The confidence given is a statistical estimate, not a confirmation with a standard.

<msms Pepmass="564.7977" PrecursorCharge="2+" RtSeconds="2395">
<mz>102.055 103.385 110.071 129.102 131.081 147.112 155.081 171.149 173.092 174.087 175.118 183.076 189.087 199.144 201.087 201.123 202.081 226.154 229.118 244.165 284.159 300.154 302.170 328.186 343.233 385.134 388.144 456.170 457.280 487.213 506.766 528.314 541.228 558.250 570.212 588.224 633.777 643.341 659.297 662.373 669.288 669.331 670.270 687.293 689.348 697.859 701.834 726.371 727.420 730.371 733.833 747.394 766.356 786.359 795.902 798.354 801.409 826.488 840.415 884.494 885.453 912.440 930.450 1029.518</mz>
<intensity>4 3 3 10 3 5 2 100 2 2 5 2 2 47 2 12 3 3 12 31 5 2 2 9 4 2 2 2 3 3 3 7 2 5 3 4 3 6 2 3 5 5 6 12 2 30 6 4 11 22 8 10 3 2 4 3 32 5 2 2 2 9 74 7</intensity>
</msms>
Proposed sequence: VVEASDANVPK [very strong]
Elemental formula: C48H81N13O18
Calculated mass: 1127.5823 Da
Error: -1.2 ppm
Matched intensity: 69%
Order not shown by the fragments: none
Assignments: [(171.149, "a2+"), (930.450, "y9+"), (199.144, "b2+"), (801.409, "y8+"), (244.165, "y2+"), (730.371, "y7+"), (201.123, "internal VE-CO"), (229.118, "internal VE"), (129.102, "y1-H2O+"), (328.186, "b3+"), (912.440, "y9-H2O+"), (528.314, "y5+"), (1029.518, "y10+"), (643.341, "y6+"), (147.112, "y1+"), (343.233, "y3+"), (102.055, "imm(E)"), (226.154, "y2-H2O+"), (457.280, "y4+"), (786.359, "b8+"), (300.154, "internal VEA"), (201.087, "internal EA"), (173.092, "internal EA-CO"), (183.076, "internal EA-H2O"), (388.144, "internal SDAN")]

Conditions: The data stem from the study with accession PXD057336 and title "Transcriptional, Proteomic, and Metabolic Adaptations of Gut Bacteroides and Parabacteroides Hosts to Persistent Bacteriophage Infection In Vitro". The protease used was trypsin. Recorded with HCD fragmentation (instrument: Orbitrap Exploris 480).